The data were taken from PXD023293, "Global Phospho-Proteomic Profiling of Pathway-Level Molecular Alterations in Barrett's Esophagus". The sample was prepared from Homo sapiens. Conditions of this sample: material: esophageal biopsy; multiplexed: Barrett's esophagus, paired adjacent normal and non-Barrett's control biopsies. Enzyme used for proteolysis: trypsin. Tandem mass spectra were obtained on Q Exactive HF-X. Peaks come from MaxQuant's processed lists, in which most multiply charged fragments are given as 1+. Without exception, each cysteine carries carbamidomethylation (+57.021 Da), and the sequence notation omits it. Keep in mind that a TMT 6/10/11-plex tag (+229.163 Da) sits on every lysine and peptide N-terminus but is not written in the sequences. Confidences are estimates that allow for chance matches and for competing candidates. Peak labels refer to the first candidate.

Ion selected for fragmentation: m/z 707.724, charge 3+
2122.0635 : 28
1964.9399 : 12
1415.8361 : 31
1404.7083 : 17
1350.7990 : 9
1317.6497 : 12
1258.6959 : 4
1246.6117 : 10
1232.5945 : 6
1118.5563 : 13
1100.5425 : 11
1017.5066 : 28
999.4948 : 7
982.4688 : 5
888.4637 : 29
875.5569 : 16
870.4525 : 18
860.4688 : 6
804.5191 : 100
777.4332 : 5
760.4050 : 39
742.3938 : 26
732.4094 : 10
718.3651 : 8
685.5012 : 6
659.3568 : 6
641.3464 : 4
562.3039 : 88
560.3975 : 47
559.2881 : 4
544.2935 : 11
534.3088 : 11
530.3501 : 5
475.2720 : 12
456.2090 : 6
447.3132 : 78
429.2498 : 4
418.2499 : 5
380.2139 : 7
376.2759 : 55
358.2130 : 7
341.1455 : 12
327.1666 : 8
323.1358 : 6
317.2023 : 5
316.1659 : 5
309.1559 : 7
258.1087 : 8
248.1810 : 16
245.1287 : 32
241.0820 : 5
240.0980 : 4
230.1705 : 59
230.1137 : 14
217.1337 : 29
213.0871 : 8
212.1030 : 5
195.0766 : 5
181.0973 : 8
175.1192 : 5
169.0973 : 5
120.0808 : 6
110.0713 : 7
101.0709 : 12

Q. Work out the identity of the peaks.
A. 101.0709 Imm-Q, 120.0808 Imm-F, 169.0973 internal AP, 212.1030 internal TQ-H2O, 217.1337 internal PF-CO, 230.1137 internal TQ, 230.1705 whole tag, 240.0980 internal QE-H2O, 245.1287 internal PF, 258.1087 internal QE, 309.1559 internal PTQ-H2O, 316.1659 internal APF, 317.2023 b1+, 327.1666 internal PTQ, 358.2130 internal PFI, 376.2759 y1+, 418.2499 b2+, 429.2498 internal APFI, 447.3132 y2+, 456.2090 internal PTQE, 475.2720 b3+, 534.3088 a4+, 544.2935 b4-H2O+, 560.3975 y3+, 562.3039 b4+, 641.3464 b5-H2O+, 659.3568 b5+, 732.4094 a6+, 742.3938 b6-H2O+, 760.4050 b6+, 804.5191 y5+, 860.4688 a7+, 870.4525 b7-H2O+, 875.5569 y6+, 888.4637 b7+, 999.4948 b8-H2O+, 1017.5066 b8+, 1100.5425 b9-H2O+, 1118.5563 b9+, 1246.6117 b10+, 1317.6497 b11+

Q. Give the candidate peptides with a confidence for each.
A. STGSPTQETQAPFIAK
How sure: firm, 99%

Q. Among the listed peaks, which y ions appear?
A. y1, y2, y3, y5 and y6.

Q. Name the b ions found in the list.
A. b1, b2, b3, b4, b5, b6, b7, b8, b9, b10 and b11.

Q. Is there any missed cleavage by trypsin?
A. There are none.

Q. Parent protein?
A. Isoform 2 of Zinc finger protein 185 (ZNF185, O15231-2), residues 63 to 78.